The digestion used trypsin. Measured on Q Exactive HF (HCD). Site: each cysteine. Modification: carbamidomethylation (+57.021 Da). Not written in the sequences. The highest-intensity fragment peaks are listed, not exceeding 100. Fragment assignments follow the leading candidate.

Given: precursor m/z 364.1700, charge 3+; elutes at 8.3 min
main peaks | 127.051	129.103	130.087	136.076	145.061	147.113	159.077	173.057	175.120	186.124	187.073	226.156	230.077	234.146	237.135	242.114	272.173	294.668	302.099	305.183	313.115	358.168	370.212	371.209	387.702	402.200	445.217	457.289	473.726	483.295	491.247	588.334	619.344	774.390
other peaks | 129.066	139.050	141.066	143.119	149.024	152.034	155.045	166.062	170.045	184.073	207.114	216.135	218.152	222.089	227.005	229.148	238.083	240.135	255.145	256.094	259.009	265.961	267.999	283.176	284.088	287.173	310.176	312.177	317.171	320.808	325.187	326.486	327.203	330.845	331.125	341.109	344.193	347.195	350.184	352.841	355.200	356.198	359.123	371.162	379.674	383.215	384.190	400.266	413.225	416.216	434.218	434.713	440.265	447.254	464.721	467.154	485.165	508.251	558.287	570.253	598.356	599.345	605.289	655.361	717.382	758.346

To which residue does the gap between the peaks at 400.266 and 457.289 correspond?
The observed gap, 57.023, agrees with the residue mass of glycine (G), 57.021.

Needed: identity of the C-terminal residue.
R, arginine.

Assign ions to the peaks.
y1 +R 175.120; y2 +P 272.173; y3 +K 400.266; y4 +G 457.289; y4++ 229.148; y5 +M 588.334; y5++ 294.668; y6 +E 717.382; y7 +G 774.390; y7++ 387.702; y8++ +D 445.217; y9++ +G 473.726; b2 +GS 145.061; y2-NH3 255.145; y4-NH3 440.265; y6-H2O++ 350.184; y9-H2O++ 464.721; b2-H2O 127.051; b3-H2O 184.073; b6-H2O 485.165; prec-H2O+++ 358.168; internal-GE-CO 159.077; internal-GD 173.057; internal-GK 186.124; internal-GE 187.073; internal-KP 226.156; internal-GDG 230.077; internal-GKP 283.176; internal-DGE-H2O 284.088; internal-DGE 302.099; internal-GDGE 359.123

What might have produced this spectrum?
GSGDGEMGKPR
Probability: 0.99
Alternative assignments: none found

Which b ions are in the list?
b2.

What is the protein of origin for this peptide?
GDP-mannose 4,6 dehydratase (GMDS, O60547), residues 13 to 23.

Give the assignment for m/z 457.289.
m/z 457.289 represents y4, namely the last 4 residues (GKPR), charge 1+.

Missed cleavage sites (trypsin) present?
Missed sites: 0.